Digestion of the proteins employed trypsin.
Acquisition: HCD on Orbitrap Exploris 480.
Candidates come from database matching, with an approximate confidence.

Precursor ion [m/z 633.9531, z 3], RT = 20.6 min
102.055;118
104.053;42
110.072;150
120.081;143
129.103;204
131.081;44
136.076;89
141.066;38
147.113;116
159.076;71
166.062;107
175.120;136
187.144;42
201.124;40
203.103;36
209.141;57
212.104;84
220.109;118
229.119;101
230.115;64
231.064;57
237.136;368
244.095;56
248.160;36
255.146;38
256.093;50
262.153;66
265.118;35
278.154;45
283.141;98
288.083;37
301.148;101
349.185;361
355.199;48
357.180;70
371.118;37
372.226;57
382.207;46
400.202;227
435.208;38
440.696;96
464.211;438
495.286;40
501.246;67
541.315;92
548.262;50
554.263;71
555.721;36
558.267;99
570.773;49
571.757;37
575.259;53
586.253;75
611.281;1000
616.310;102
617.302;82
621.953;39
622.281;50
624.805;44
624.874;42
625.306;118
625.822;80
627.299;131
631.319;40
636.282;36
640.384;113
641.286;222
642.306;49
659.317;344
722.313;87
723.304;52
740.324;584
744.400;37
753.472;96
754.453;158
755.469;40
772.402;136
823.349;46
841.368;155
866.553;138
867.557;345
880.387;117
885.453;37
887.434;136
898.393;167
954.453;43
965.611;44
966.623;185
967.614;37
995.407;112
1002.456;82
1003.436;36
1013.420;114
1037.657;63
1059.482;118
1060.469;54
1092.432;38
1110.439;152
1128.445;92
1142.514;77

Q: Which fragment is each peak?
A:
- 175.120: y(1)
- 262.153: y(2)
- 349.185: y(3)
- 464.211: y(4)
- 611.281: y(5)
- 740.324: y(6)
- 841.368: y(7)
- 898.393: y(8)
- 1013.420: y(9)
- 1128.445: y(10)
- 237.136: b(2)
- 400.202: b(3)
- 501.246: b(4)
- 558.267: b(5)
- 659.317: b(6)
- 772.402: b(7)
- 887.434: b(8)
- 1002.456: b(9)
- 1059.482: b(10)
- 722.313: y(6)-H2O
- 723.304: y(6)-NH3
- 880.387: y(8)-H2O
- 440.696: y(8)-H2O^2
- 995.407: y(9)-H2O
- 1110.439: y(10)-H2O
- 555.721: y(10)-H2O^2
- 435.208: b(8)-H2O^2
- 1142.514: b(11)-H2O
- 571.757: b(11)-H2O^2
- 636.282: b(12)-H2O^2
- 209.141: a(2)
- 631.319: a(6)
- 131.081: int. TG-CO
- 141.066: int. TG-H2O
- 159.076: int. TG
- 201.124: int. LD-CO
- 229.119: int. LD
- 231.064: int. DD
- 265.118: int. YT
- 288.083: int. DDG
- 102.055: Imm-E
- 110.072: Imm-H
- 120.081: Imm-F
- 136.076: Imm-Y

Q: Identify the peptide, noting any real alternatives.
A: VHYTGTLDDGTEFDSSR, near certain
Apparently also in the isolation window: AGTAVLLVGHVTK (2+), giving y(1) 147.113, b(3) 230.115, y(2) 248.160, y(5) 541.315, y(6) 640.384, y(8) 866.553